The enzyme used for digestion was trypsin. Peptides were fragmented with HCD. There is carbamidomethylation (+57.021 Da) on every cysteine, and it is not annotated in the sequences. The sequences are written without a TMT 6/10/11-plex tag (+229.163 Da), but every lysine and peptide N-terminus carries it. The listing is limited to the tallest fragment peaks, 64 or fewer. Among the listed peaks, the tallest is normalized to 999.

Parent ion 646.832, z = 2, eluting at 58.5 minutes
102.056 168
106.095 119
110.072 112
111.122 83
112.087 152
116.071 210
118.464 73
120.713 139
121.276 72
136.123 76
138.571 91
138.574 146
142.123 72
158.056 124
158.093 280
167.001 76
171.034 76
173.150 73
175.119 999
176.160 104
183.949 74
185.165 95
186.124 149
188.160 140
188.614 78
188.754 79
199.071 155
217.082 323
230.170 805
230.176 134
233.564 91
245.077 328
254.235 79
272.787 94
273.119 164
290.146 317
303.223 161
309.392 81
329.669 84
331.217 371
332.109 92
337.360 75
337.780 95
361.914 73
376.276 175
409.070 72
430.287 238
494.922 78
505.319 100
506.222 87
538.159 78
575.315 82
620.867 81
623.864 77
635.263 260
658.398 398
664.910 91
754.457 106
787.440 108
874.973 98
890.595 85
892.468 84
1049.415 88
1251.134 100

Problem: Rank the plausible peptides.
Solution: TVIDESEDR - 0.99

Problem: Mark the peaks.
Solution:
ion	m/z
y1+	175.119
y2+	290.146
y4+	506.222
y5+	635.263
b1+	331.217
b2+	430.287
b4+	658.398
b5+	787.440
y1-NH3+	158.093
y2-NH3+	273.119
a1+	303.223
internal-DES	332.109
imm E	102.056
imm R-NH3	112.087
whole tag	230.170